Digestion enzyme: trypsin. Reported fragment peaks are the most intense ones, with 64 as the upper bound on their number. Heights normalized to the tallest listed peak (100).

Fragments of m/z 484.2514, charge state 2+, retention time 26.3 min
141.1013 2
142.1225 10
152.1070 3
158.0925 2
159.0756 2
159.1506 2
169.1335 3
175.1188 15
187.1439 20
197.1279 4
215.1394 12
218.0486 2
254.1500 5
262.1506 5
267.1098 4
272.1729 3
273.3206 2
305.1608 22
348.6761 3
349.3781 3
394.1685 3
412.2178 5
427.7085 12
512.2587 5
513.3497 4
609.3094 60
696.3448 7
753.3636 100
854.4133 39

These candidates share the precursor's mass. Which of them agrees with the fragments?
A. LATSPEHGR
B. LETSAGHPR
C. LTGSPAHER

Option C: LTGSPAHER.

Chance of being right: 0.99
Ions assigned:
158.09,y1-NH3
159.08,int TG
175.12,y1
187.14,a2
197.13,b2-H2O
215.14,b2
254.15,b3-H2O
267.11,int HE
305.16,y5^2+
348.68,y6^2+
427.71,y8^2+
512.26,y4
609.31,y5
696.34,y6
753.36,y7
854.41,y8